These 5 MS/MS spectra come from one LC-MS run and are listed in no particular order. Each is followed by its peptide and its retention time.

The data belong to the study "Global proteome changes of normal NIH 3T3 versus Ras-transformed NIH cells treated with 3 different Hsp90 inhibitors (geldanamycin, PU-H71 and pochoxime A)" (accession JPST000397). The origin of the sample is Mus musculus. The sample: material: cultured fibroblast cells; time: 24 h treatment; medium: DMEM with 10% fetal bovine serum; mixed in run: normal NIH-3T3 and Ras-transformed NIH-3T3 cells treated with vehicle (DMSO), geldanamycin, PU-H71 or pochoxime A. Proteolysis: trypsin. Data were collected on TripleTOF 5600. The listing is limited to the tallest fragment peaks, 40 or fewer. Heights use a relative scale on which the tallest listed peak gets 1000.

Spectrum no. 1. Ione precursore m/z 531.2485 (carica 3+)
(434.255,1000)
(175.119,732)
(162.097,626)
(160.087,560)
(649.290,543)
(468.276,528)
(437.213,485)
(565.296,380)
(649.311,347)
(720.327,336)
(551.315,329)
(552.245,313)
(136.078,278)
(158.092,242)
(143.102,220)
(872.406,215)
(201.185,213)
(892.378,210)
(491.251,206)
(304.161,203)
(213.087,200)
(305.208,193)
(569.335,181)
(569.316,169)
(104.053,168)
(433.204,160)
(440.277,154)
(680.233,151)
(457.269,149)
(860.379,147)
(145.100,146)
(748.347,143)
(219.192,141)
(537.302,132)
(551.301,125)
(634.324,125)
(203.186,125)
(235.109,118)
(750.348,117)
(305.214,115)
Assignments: 175.12 is y1+; 437.21 is y3+; 552.25 is y4+; 649.29 is y5+; 720.33 is y6+; 892.38 is y8+; 468.28 is b1+; 569.32 is b2+; 872.41 is b5+; 158.09 is y1-NH3+; 551.32 is b2-H2O+; 440.28 is a1+; 213.09 is int(PD); 104.05 is imm M; 136.08 is imm Y; 305.21 is cleaved tag
Candidate peptides: {"[iTRAQ8plex]-YTMGDAPDFDR": 0.99}
tR = 28.3 min

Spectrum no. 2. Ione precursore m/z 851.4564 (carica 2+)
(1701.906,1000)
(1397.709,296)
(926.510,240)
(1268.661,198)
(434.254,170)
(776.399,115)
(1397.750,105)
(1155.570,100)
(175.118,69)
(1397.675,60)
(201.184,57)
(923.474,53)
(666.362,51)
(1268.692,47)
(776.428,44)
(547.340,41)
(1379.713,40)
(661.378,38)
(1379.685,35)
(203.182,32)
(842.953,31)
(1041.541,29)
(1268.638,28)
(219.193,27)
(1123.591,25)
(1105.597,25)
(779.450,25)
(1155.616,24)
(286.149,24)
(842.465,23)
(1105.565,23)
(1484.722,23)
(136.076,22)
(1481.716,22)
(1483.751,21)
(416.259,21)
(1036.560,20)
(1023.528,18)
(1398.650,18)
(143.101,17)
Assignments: 175.12 is y1+; 416.26 is y3+; 666.36 is y5+; 779.45 is y6+; 926.51 is y7+; 1041.54 is y8+; 1155.57 is y9+; 1268.66 is y10+; 434.25 is b1+; 547.34 is b2+; 661.38 is b3+; 776.40 is b4+; 923.47 is b5+; 1036.56 is b6+; 1123.59 is b7+; 286.15 is y2-NH3+; 1023.53 is y8-H2O+; 1105.60 is b7-H2O+; 1268.64 is b8-H2O+; 842.47 is precursor-H2O++; 842.95 is precursor-NH3++; 1701.91 is precursor+; 136.08 is imm Y
Candidate peptides: {"[iTRAQ8plex]-ELNDFISYLQR": 0.99}
tR = 46.2 min

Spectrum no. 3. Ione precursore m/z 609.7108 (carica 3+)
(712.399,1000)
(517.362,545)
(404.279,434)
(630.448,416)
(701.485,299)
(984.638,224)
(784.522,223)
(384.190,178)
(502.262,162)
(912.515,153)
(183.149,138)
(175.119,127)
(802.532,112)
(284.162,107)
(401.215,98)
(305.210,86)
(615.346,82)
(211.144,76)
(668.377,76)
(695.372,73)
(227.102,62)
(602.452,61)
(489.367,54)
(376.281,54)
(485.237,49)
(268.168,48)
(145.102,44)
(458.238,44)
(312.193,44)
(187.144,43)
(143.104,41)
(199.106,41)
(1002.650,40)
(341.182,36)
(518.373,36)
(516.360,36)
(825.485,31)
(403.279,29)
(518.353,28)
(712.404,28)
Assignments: 175.12 is y1+; 401.22 is y3+; 502.26 is y4+; 615.35 is y5+; 712.40 is y6+; 825.49 is y7+; 912.52 is y8+; 404.28 is b1+; 517.36 is b2+; 630.45 is b3+; 701.49 is b4+; 802.53 is b5+; 1002.65 is b7+; 384.19 is y3-NH3+; 485.24 is y4-NH3+; 695.37 is y6-NH3+; 784.52 is b5-H2O+; 984.64 is b7-H2O+; 489.37 is a2+; 602.45 is a3+; 183.15 is int(IP-CO); 199.11 is int(TP); 211.14 is int(IP); 227.10 is int(PE); 312.19 is int(PIT); 305.21 is cleaved tag
Candidate peptides: {"[iTRAQ8plex]-VLLATLSIPITPER": 0.99}
tR = 48.0 min

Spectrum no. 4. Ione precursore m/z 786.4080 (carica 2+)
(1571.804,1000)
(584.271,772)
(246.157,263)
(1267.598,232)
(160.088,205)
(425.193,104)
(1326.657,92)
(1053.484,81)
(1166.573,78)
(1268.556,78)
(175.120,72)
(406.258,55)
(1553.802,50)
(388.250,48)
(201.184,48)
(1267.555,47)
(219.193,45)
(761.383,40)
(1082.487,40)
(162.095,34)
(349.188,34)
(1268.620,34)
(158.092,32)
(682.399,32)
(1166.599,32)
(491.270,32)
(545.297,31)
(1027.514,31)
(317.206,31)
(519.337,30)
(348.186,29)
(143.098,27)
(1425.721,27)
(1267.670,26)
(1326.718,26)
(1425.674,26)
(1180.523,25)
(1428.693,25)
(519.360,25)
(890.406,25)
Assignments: 175.12 is y1+; 246.16 is y2+; 545.30 is y5+; 761.38 is y7+; 890.41 is y8+; 1053.48 is y9+; 1166.57 is y10+; 406.26 is b1+; 519.34 is b2+; 682.40 is b3+; 1027.51 is b6+; 1326.66 is b9+; 158.09 is y1-NH3+; 1571.80 is precursor+
Candidate peptides: {"[iTRAQ8plex]-TLYESELADAR": 0.99}
tR = 28.2 min

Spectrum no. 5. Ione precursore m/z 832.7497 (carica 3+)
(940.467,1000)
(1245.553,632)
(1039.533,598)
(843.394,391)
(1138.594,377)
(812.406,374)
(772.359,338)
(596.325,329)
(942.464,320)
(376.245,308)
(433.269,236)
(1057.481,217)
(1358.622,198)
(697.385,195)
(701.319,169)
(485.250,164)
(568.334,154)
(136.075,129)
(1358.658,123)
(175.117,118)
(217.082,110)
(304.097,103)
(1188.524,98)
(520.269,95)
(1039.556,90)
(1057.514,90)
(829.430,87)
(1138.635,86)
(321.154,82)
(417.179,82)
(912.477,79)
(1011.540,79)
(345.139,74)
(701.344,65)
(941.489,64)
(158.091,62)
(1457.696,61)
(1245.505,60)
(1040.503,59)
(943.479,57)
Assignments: 175.12 is y1+; 485.25 is y3+; 701.32 is y5+; 772.36 is y6+; 843.39 is y7+; 942.46 is y8+; 1057.48 is y9+; 1188.52 is y10+; 1245.55 is y11+; 1358.66 is y12+; 1457.70 is y13+; 376.25 is b1+; 433.27 is b2+; 596.33 is b3+; 697.39 is b4+; 812.41 is b5+; 940.47 is b6+; 1039.53 is b7+; 1138.59 is b8+; 158.09 is y1-NH3+; 321.15 is y2-NH3+; 568.33 is a3+; 1011.54 is a7+; 217.08 is int(TD); 304.10 is int(GMD); 345.14 is int(TDQ); 417.18 is int(IGMD); 136.08 is imm Y
Candidate peptides: {"[iTRAQ8plex]-AGYTDQVVIGMDVAASEFYR": 0.99}
tR = 49.3 min